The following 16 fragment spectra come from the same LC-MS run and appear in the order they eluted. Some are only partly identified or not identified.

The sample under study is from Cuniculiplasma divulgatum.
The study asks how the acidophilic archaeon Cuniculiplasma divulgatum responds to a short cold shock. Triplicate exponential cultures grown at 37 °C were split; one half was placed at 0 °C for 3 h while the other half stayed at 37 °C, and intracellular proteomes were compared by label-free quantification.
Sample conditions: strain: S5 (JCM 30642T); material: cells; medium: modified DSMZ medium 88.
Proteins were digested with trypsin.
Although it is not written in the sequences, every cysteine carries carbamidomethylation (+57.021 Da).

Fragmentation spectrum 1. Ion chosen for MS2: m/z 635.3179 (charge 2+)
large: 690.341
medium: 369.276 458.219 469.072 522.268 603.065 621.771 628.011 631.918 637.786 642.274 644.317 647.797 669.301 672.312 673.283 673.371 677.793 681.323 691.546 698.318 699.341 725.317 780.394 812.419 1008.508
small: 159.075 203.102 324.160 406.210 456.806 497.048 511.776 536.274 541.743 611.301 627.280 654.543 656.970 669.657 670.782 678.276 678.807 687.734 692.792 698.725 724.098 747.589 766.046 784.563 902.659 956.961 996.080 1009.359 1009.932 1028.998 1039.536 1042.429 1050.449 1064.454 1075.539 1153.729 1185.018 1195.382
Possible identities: {"TEQVLYSGTSGK": "90%"}
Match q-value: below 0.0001 | Neutral mass: 1268.621 Da
Peak labels: 203.102 a2, 458.219 b4, 536.274 y6, 681.323 y7-18, 699.341 y7, 812.419 y8, 1039.536 y10

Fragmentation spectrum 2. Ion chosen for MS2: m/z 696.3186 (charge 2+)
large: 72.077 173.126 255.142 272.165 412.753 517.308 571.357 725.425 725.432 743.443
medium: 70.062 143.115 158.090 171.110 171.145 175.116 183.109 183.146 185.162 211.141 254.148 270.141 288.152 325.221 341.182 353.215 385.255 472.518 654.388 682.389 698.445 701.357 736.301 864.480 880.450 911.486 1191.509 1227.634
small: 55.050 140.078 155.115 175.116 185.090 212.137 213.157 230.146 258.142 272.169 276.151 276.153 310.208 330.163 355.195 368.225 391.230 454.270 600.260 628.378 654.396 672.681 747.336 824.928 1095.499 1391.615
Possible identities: no confident match
Neutral mass: 1390.623 Da

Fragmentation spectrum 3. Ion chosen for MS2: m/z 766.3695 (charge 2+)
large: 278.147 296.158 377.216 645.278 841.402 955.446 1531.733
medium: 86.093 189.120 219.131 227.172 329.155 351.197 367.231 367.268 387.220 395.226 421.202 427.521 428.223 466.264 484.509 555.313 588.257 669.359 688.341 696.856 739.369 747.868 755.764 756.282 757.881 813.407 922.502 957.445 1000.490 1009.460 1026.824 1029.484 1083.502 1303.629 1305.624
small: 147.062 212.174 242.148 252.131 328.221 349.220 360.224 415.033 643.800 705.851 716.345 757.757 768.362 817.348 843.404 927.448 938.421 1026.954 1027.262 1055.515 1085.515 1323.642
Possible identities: none found
Neutral mass: 1530.724 Da

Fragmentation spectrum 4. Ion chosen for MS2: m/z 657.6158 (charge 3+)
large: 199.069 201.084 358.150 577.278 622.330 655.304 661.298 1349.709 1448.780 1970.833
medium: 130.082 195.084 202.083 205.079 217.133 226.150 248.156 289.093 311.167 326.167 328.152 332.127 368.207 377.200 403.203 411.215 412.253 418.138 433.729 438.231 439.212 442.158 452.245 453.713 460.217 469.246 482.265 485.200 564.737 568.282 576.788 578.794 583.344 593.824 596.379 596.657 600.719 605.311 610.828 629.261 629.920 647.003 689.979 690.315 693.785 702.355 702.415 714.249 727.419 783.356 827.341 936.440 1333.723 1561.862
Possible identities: unidentified
Neutral mass: 1969.826 Da

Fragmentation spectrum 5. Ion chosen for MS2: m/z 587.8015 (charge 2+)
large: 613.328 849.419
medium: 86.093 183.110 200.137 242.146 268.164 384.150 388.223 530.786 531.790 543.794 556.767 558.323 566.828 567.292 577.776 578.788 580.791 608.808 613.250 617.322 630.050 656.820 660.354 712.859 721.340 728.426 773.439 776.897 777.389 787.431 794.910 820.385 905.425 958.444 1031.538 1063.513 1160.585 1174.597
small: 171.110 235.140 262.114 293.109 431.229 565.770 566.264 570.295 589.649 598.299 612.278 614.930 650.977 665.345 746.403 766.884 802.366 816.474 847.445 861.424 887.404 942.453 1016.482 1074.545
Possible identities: {"DNTAIAEVVKD": "60%"}
Neutral mass: 1173.588 Da
Peak labels: 384.150 b4-18, 578.788 precursor-18(2+), 660.354 y6, 773.439 y7, 1174.597 precursor

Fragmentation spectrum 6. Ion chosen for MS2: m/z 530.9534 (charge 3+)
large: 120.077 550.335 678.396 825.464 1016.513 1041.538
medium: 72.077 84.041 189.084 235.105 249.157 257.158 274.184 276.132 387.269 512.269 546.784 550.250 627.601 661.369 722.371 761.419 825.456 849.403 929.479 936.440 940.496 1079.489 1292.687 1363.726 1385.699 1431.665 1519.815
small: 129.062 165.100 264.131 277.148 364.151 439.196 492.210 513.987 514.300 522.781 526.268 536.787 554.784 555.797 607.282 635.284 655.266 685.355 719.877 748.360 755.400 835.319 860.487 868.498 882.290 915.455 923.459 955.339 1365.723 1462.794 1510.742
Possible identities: {"AGVAAIHIEDQELPK": "90%"}
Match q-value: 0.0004 | Neutral mass: 1589.838 Da
Peak labels: 554.784 y9(2+), 1292.687 y11, 1363.726 y12, 1462.794 y13, 1519.815 y14

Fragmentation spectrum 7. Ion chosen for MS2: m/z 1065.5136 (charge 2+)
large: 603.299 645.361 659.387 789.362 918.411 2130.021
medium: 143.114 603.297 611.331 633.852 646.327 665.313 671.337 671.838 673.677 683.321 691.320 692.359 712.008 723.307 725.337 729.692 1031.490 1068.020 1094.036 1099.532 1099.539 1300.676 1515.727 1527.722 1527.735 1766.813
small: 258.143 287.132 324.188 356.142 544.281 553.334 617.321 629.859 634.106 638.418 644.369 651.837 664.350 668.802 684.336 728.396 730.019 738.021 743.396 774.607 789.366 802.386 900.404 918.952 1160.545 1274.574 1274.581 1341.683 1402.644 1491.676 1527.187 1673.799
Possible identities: {"AVSQASALQNELEGEPEETK": "99%"}
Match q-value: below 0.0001 | Neutral mass: 2129.013 Da
Peak labels: 258.143 b3, 544.281 b6, 603.299 y5, 728.396 b8, 789.362 y7, 900.404 y8-18, 918.411 y8, 1031.490 y9, 1099.539 b11, 1160.545 y10, 1274.574 y11, 1341.683 b13, 1402.644 y12, 1515.727 y13, 1527.735 b15, 1673.799 y15, 2130.021 precursor

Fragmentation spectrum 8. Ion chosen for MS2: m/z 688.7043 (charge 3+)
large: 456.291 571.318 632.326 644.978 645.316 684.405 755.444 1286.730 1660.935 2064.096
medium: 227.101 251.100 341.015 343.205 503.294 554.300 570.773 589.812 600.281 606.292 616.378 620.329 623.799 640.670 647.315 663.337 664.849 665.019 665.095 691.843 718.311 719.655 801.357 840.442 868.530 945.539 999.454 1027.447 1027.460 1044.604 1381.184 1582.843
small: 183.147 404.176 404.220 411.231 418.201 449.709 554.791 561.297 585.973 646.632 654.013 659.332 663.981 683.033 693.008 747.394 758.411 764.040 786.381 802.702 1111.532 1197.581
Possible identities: unidentified
Neutral mass: 2063.091 Da

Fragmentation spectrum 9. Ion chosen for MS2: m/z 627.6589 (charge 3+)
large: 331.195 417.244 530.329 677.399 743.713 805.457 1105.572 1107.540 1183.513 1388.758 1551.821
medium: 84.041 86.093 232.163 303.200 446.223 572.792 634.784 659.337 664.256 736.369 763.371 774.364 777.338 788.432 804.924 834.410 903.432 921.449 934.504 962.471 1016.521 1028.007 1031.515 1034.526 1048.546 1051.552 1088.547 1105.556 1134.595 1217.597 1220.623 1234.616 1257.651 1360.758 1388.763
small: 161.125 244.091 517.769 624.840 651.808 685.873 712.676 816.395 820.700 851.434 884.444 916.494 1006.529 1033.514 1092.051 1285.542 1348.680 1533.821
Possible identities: no peptide assigned
Neutral mass: 1879.955 Da

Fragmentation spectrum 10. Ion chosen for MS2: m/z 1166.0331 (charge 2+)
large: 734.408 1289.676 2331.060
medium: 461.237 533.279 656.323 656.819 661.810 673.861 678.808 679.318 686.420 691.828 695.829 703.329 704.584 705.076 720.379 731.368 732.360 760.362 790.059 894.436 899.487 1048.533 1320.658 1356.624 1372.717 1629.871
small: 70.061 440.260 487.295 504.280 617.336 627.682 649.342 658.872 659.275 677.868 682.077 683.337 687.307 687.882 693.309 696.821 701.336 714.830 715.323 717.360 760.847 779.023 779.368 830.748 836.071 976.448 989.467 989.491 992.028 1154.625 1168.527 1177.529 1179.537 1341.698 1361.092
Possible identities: {"NEGIQFQSAPDSYYDELAQR": "60%"}
Neutral mass: 2330.052 Da
Peak labels: 487.295 y4, 678.808 y11(2+), 731.368 y6, 894.436 y7, 1356.624 y11, 2331.060 precursor

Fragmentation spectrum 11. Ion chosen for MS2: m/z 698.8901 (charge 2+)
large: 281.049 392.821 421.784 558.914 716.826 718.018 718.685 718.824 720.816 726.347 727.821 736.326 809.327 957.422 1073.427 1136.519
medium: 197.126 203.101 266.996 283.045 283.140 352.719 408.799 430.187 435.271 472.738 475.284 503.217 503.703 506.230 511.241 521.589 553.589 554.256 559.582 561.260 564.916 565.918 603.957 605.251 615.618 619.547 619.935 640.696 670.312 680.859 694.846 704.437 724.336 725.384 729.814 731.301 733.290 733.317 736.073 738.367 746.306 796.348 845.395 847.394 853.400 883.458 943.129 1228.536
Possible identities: {"AHELEIPVIFTK": "60%"}
Neutral mass: 1395.766 Da
Peak labels: 352.719 y6(2+), 704.437 y6

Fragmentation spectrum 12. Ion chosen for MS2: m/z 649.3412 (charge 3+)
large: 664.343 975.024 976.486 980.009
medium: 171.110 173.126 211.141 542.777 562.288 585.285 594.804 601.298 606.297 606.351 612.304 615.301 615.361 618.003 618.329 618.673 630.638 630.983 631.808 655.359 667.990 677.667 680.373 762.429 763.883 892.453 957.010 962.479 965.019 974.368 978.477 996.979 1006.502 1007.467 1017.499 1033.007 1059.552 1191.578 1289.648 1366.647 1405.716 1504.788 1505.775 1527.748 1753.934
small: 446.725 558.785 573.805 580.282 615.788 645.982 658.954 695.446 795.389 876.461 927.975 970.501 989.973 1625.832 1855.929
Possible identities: {"LGATVVTLNANPDGLFTSR": "90%"}
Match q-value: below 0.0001 | Neutral mass: 1945.002 Da
Peak labels: 171.110 b2, 446.725 y8(2+), 680.373 y6, 795.389 y7, 892.453 y8, 1006.502 y9, 1191.578 y11, 1405.716 y13, 1504.788 y14, 1753.934 b18-18

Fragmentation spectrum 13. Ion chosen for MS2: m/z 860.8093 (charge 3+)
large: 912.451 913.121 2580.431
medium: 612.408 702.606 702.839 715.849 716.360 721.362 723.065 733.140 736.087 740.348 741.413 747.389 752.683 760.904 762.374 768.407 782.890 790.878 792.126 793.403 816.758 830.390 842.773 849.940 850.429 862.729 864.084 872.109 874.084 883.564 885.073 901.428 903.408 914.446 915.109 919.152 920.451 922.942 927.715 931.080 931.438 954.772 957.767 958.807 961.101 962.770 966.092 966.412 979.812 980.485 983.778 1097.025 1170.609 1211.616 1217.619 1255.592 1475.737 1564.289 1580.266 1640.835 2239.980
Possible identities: {"HMESALVYQGGLLANLGTIPVLVGK": "60%"}
Neutral mass: 2579.406 Da
Peak labels: 612.408 y6, 883.564 y9, 931.438 b8, 2580.431 precursor

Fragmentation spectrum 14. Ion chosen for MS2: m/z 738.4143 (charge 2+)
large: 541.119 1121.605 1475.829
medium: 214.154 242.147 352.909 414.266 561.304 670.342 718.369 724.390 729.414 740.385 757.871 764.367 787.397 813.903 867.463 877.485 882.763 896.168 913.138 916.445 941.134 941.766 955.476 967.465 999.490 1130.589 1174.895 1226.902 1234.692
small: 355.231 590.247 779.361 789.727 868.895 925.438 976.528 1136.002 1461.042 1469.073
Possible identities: {"QILPFLDFDVIR": "90%"}
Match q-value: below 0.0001 | Neutral mass: 1474.814 Da
Peak labels: 214.154 a2, 242.147 b2, 355.231 b3, 561.304 y9(2+), 729.414 precursor-18(2+), 877.485 y7, 1121.605 y9, 1234.692 y10, 1475.829 precursor

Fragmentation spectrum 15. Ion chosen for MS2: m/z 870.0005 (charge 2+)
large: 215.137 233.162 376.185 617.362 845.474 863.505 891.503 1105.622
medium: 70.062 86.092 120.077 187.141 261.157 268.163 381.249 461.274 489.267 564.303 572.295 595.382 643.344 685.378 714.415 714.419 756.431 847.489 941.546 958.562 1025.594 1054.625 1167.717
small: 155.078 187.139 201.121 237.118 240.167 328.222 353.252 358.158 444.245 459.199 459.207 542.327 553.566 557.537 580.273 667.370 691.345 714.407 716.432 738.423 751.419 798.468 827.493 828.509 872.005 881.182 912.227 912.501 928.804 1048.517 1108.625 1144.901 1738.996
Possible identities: {"TIDEILLNLPSEIIR": "99%"}
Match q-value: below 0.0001 | Neutral mass: 1737.986 Da
Peak labels: 187.141 a2, 215.137 b2, 358.158 IDE internal, 459.207 b4, 572.295 b5, 617.362 y5, 667.370 b6-18, 685.378 b6, 714.415 y6, 798.468 b7, 827.493 y7, 912.501 b8, 941.546 y8, 1025.594 b9, 1054.625 y9, 1105.622 b10-17, 1167.717 y10, 1738.996 precursor

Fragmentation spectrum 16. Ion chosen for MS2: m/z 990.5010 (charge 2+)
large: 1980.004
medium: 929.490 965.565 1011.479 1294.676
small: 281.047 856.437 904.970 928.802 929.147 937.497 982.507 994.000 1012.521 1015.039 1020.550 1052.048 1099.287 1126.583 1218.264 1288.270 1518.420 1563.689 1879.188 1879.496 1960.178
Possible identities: {"DGDIATLGILDYLNLMDK": "60%"}
Neutral mass: 1978.987 Da
Peak labels: 856.437 b9, 1011.479 y8, 1294.676 y11, 1980.004 precursor